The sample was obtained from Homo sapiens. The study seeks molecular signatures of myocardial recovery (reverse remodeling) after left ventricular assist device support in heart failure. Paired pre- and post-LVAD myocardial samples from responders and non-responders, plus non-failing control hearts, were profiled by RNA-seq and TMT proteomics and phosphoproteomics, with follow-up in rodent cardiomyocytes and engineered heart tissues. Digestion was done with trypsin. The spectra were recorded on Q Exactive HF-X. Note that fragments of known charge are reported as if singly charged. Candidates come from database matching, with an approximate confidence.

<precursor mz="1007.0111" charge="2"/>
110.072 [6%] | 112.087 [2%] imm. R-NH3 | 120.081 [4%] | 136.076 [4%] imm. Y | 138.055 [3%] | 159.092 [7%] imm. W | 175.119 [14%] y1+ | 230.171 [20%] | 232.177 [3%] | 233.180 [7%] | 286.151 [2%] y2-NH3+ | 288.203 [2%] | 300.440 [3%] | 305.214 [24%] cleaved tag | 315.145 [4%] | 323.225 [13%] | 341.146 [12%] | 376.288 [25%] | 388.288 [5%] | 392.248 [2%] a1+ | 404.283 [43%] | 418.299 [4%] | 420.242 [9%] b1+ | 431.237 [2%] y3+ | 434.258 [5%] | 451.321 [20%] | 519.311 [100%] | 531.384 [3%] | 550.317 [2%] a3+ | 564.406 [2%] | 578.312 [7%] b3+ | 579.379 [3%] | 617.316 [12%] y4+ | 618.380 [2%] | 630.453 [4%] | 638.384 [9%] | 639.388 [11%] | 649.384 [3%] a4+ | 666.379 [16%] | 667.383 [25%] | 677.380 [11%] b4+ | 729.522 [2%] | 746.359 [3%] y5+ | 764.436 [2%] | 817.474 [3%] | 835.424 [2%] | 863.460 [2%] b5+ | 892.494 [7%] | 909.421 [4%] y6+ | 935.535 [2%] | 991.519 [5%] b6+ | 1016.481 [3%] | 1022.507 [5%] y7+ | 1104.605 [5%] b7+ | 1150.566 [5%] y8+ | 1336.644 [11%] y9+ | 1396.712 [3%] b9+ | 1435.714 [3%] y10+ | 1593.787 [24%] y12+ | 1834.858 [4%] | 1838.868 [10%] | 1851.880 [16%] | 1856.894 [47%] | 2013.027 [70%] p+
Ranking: {"[TMTpro]-DGTVWQLYEWQQR": "near certain"}
Mods: a TMTpro tag on the N-terminus; Elemental formula: C86[13C]7H134N22[15N]2O26; Theoretical neutral mass: 2012.0077 Da; Precursor mass error: -0.0 ppm; Matched intensity: 35%; Backbone bonds with an ion: 10 of 12; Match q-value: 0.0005; Protein: Pleckstrin homology domain-containing family A member 7 (PLEKHA7, Q6IQ23); Protein positions: 517-529; Taxon: Homo sapiens; Measured neutral mass: 2012.008 Da